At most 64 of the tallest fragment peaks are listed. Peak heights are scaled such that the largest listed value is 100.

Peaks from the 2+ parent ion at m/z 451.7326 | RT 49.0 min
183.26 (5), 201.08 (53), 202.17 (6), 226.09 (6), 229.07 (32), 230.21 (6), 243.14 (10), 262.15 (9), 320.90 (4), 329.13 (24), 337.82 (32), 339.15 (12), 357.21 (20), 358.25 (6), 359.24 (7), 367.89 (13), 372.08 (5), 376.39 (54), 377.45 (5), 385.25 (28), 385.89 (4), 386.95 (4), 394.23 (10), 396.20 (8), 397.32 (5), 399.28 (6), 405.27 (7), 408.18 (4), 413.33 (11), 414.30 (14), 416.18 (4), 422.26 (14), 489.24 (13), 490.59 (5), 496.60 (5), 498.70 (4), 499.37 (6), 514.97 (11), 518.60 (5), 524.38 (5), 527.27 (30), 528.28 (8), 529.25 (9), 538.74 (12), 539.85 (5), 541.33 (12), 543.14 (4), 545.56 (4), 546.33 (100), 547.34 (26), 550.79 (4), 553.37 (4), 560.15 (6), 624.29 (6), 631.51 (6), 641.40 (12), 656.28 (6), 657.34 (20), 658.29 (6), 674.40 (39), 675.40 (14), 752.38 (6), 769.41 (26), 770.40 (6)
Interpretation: DLQGLNKD, probability 0.99
Mods: none
Calculated monoisotopic mass: 901.4505 Da
Bonds covered: 7 of 7
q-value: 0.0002
Source protein: Phosphoglycerate mutase (gpm1, P36623)
Species: Schizosaccharomyces pombe
Order not fixed by the main ion series: none
Peak labels: 201.08 (a2), 229.07 (b2), 262.15 (y2), 329.13 (a3), 337.82 (y6^2), 339.15 (b3-H2O), 357.21 (b3), 359.24 (y3-NH3), 376.39 (y3 or b7-H2O^2), 385.25 (b7^2 or y7-H2O^2), 394.23 (y7^2), 396.20 (b4-H2O), 414.30 (b4), 489.24 (y4), 527.27 (b5), 529.25 (y5-NH3), 546.33 (y5), 547.34 (y5 M+1), 624.29 (b6-NH3), 641.40 (b6), 656.28 (y6-H2O), 657.34 (y6-NH3), 658.29 (y6-NH3 M+1), 674.40 (y6), 675.40 (y6 M+1), 752.38 (b7-NH3), 769.41 (b7)

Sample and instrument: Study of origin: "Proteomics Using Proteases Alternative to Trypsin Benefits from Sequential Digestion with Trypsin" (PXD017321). This one is from Schizosaccharomyces pombe OY26. Sample conditions: strain: oy26; material: whole cell lysate; extract: in-gel digest with AspN. The digesting enzyme was Asp-N. The instrument in this experiment was LTQ Orbitrap Elite; ions were fragmented by CID. MS2 resolution: low (0.5 m/z tolerance).